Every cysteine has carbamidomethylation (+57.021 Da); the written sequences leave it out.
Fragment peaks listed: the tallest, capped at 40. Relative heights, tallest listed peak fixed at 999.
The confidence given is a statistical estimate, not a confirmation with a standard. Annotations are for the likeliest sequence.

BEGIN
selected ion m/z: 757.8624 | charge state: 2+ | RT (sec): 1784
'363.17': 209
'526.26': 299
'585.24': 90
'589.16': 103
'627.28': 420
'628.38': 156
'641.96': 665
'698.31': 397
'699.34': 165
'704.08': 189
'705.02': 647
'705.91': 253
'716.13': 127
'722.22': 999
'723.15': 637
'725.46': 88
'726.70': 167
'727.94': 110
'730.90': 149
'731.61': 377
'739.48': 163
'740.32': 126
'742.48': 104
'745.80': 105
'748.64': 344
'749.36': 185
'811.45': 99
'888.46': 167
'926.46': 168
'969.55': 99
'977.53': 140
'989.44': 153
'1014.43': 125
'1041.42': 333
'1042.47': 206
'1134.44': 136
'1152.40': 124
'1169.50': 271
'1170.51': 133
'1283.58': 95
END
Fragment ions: {"y3": 363.17, "y4": 526.26, "y5": 627.28, "y6": 698.31, "y7": 811.45, "y8": 926.46, "y9": 1041.42, "y10": 1169.50, "y10++": 585.24, "y11++": 641.96, "b5": 589.16, "b8": 888.46, "b9": 989.44, "b10": 1152.40, "b10-H2O": 1134.44, "p-H2O++": 748.64, "y5 M+1": 628.38, "y6 M+1": 699.34, "y9 M+1": 1042.47, "y10 M+1": 1170.51}
Leading candidate: TMLQDDLATYSTR
Est. probability: 0.99
Modified residues: none; Formula: C63H103N17O24S; Mass error: +1.3 ppm; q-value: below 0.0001; Protein match: Cyclic-di-AMP phosphodiesterase (B2M23_03060, A0AAC9QRZ0); Organism: Eubacterium limosum; Neutral mass: 1513.710 Da

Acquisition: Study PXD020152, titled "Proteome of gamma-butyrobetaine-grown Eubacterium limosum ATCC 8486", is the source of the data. The sample was obtained from Eubacterium limosum. The sample: strain: ATCC 8486; genome: CP019962.1; material: cells; treatment: gamma-butyrobetaine as growth substrate; dose: 50 mM; medium: defined anaerobic low salt medium. Proteolysis was carried out with trypsin. MS instrument: Orbitrap Fusion. Low-resolution MS/MS; allow 0.5 m/z on fragment masses.